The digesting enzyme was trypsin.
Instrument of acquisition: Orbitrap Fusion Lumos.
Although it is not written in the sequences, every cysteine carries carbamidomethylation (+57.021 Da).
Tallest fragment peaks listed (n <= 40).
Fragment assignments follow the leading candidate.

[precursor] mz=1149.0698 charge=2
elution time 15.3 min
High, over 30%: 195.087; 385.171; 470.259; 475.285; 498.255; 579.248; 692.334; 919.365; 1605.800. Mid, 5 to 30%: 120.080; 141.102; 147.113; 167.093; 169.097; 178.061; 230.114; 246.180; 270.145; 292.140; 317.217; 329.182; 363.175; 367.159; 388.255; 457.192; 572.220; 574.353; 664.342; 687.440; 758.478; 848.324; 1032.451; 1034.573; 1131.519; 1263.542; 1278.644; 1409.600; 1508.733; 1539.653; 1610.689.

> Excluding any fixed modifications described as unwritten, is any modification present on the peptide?
Nope.

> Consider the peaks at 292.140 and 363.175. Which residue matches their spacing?
Between the peaks lies a gap of 71.035, matching alanine (A), for which the residue mass is 71.037.

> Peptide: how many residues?
Its length is 22 residues.

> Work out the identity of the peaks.
* 120.080 = imm. F
* 141.102 = PA-CO internal
* 147.113 = y1
* 167.093 = a2
* 169.097 = PA internal
* 195.087 = b2
* 230.114 = SAA internal
* 246.180 = y2
* 270.145 = PAT internal
* 292.140 = b3
* 317.217 = y3
* 329.182 = VSAA internal
* 363.175 = b4
* 385.171 = PATD internal
* 388.255 = y4
* 457.192 = PTEE internal
* 475.285 = y5
* 498.255 = PATDL internal
* 572.220 = PTEED internal
* 574.353 = y6
* 579.248 = b6
* 664.342 = a7
* 687.440 = y7
* 692.334 = b7
* 758.478 = y8
* 1034.573 = y10
* 1263.542 = b12
* 1278.644 = y12
* 1508.733 = y14
* 1539.653 = b14
* 1605.800 = y15
* 1610.689 = b15

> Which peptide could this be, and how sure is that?
GHPATDLPTEEDFEALVSAAVK (confidence 99%)

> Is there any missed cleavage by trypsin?
There are none.

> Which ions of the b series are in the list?
b2, b3, b4, b6, b7, b12, b14 and b15.

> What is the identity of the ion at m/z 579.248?
What appears at m/z 579.248 is b6, namely the first 6 residues (GHPATD), charge 1+.